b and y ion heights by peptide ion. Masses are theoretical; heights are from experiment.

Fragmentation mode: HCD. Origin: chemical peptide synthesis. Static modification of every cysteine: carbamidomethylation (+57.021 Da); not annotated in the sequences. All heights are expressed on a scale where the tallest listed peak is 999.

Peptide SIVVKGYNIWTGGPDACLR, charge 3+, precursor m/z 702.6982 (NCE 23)
175.119 49 y1
201.123 213 b2
288.203 33 y2
300.192 115 b3
366.179 328 y6 2+
394.690 147 y7 2+
399.260 82 b4
423.200 65 y8 2+
431.245 33 b8 2+
448.234 65 y3
473.724 295 y9 2+
487.787 82 b9 2+
519.271 82 y4
566.764 246 y10 2+
580.827 147 b10 2+
631.351 213 b11 2+
634.298 49 y5
688.372 115 b13 2+
731.350 459 y6
747.440 33 b7
788.372 344 y7
790.370 33 y14 2+
794.412 33 b15 2+
829.930 16 b16 2+
845.393 999 y8
854.417 33 y15 2+
861.483 229 b8
903.951 98 y16 2+
909.946 33 b17 2+
946.441 802 y9
953.486 295 y17 2+
974.567 688 b9
1132.520 180 y10
1160.646 131 b10
1261.694 49 b11
1318.715 49 b12
1375.737 49 b13

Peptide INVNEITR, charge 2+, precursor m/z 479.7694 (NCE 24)
175.119 60 y1
228.134 839 b2
276.167 120 y2
327.203 120 b3
366.206 40 y6 2+
389.251 150 y3
423.227 70 y7 2+
441.246 20 b4
518.293 220 y4
570.288 30 b5
632.336 749 y5
731.405 999 y6
845.448 549 y7

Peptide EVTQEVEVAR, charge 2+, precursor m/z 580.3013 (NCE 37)
175.119 240 y1
229.118 260 b2
246.156 180 y2
287.171 10 y5 2+
330.166 30 b3
345.224 310 y3
458.225 50 b4
474.267 539 y4
573.336 759 y5
587.267 40 b5
686.336 10 b6
702.378 999 y6
830.437 400 y7
914.447 30 b8
931.484 749 y8
1030.553 10 y9

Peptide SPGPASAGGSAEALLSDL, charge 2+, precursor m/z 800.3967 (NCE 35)
132.102 360 y1
185.092 60 b2
247.129 370 y2
334.161 170 y3
410.203 130 b5
447.245 100 y4
497.235 100 b6
568.273 110 b7
625.294 50 b8
682.315 110 b9
769.348 230 b10
840.385 360 b11
969.427 649 b12
1040.464 999 b13
1153.548 300 b14
1266.632 60 b15

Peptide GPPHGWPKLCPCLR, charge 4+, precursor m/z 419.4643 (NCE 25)
155.081 130 b2
175.119 30 y1
273.147 50 y4 2+
288.203 60 y2
316.651 20 b6 2+
353.162 20 y5 2+
389.193 10 b4
448.234 40 y3
473.752 20 y7 2+
475.241 350 y11 3+
507.592 999 y12 3+
522.278 360 y8 2+
539.943 90 y13 3+
545.286 240 y4
565.782 20 b10 2+
615.318 40 y9 2+
632.294 20 b6
643.828 280 y10 2+
705.317 90 y5
712.358 60 y11 2+
818.401 80 y6
1043.549 20 y8

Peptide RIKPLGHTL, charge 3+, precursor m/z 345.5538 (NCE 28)
132.102 170 y1
199.647 10 b3 2+
233.150 210 y2
248.174 200 b4 2+
270.192 290 b2
304.716 20 b5 2+
319.187 180 y6 2+
370.208 60 y3
398.287 719 b3
401.756 999 b7 2+
427.230 150 y4
452.280 130 b8 2+
540.314 170 y5
608.424 40 b5
637.367 150 y6
665.446 140 b6

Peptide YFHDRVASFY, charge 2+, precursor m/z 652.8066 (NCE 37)
182.081 999 y1
311.139 80 b2
329.150 400 y2
360.167 350 b5 2+
409.701 190 b6 2+
445.219 250 b7 2+
448.198 230 b3
488.735 160 b8 2+
497.741 340 y8 2+
562.270 110 b9 2+
563.225 70 b4
571.275 10 y9 2+
719.326 300 b5
742.388 420 y6
818.394 100 b6
857.415 669 y7
889.432 130 b7
976.464 240 b8
994.474 819 y8
1123.532 50 b9
1141.542 150 y9

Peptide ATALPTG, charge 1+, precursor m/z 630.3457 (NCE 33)
173.092 40 b2
177.087 80 y2
244.129 150 b3
274.140 999 y3
357.213 50 b4
387.224 50 y4

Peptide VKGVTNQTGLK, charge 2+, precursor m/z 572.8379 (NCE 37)
147.113 140 y1
228.171 120 b2
260.197 20 y2
285.192 80 b3
317.218 140 y3
418.266 180 y4
523.304 340 y10 2+
546.325 60 y5
660.367 120 y6
761.415 370 y7
860.484 100 y8
917.505 999 y9
1045.600 40 y10

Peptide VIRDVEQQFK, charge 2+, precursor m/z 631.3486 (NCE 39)
147.113 509 y1
213.160 100 b2
294.181 310 y2
356.703 50 b6 2+
369.261 110 b3
420.732 50 b7 2+
422.240 30 y3
484.288 280 b4
550.298 20 y4
583.356 240 b5
712.399 999 b6
840.457 689 b7
968.516 450 b8
1049.537 30 y8
1115.584 60 b9

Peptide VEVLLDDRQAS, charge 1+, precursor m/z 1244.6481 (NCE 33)
229.118 160 b2
305.146 20 y3
328.187 260 b3
441.271 140 b4
461.247 649 y4
554.355 40 b5
576.274 999 y5
669.382 30 b6
691.301 90 y6
784.409 20 b7
804.385 40 y7
917.469 30 y8
940.510 180 b8
1016.537 210 y9
1068.568 60 b9
1139.605 120 b10

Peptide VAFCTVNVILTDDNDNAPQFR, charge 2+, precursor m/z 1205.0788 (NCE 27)
171.113 10 b2
175.119 70 y1
318.181 50 b3
322.187 60 y2
450.246 10 y3
478.212 40 b4
547.299 629 y4
579.260 120 b5
618.336 120 y5
678.328 110 b6
732.379 160 y6
792.371 230 b7
847.406 60 y7
891.439 460 b8
961.449 130 y8
1004.523 200 b9
1076.476 180 y9
1117.607 70 b10
1120.026 30 y19 2+
1191.503 370 y10
1218.655 30 b11
1292.550 719 y11
1405.634 999 y12
1518.718 879 y13
1617.787 140 y14
1731.830 330 y15
1830.898 60 y16
1862.859 30 b17
1931.946 30 y17